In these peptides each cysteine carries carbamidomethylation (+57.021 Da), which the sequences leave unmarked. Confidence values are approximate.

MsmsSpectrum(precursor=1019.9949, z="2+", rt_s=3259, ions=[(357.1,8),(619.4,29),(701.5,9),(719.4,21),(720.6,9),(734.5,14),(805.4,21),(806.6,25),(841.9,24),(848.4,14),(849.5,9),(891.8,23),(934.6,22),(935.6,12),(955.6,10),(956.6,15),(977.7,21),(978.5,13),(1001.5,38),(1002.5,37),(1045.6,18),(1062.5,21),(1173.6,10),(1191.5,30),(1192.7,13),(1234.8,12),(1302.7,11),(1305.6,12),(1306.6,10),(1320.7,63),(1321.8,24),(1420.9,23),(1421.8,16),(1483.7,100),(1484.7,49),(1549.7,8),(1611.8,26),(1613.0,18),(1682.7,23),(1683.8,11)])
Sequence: ASVVAKYEEQEADEETLK
Reliability: secure
Other possibilities: none
Modifications: none
Calculated mass: 2037.9742 Da
Bond coverage: 12 of 17
Protein match: Polyribonucleotide nucleotidyltransferase (pnp, A0A7V9Z4M6)
Observed mass: 2037.975 Da
Residues the ladder does not order: A1-V3, E15-K18
Peak annotations:
m/z 357.1: b4
m/z 619.4: y5
m/z 701.5: b7-H2O
m/z 719.4: b7
m/z 734.5: y6
m/z 805.4: y7
m/z 806.6: y13++
m/z 841.9: y14++
m/z 848.4: b8
m/z 849.5: b8 iso1
m/z 891.8: y15++
m/z 934.6: y8
m/z 935.6: y8 iso1
m/z 977.7: b9
m/z 978.5: b9 iso1
m/z 1045.6: y9-NH3
m/z 1062.5: y9
m/z 1173.6: y10-H2O
m/z 1191.5: y10
m/z 1192.7: y10 iso1
m/z 1234.8: b11
m/z 1305.6: b12
m/z 1306.6: b12 iso1
m/z 1320.7: y11
m/z 1321.8: y11 iso1
m/z 1420.9: b13
m/z 1421.8: b13 iso1
m/z 1483.7: y12
m/z 1484.7: y12 iso1
m/z 1549.7: b14
m/z 1611.8: y13
m/z 1613.0: y13 iso1
m/z 1682.7: y14
m/z 1683.8: y14 iso1

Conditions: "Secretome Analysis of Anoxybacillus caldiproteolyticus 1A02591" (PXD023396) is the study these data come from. The material is from Thermaerobacillus caldiproteolyticus. Recorded for this sample: strain: 1A02591; material: culture supernatant (secretome); medium: casein medium (0.3% casein, 0.2% yeast extract, artificial seawater, pH 7.5); time: 12 h growth at 55°C; extract: TCA/acetone precipitated proteins, trypsin digest; genome: JAEILW000000000. The digesting enzyme was trypsin. Instrument: LTQ Orbitrap Elite, CID. Fragment m/z values are accurate only to about 0.5.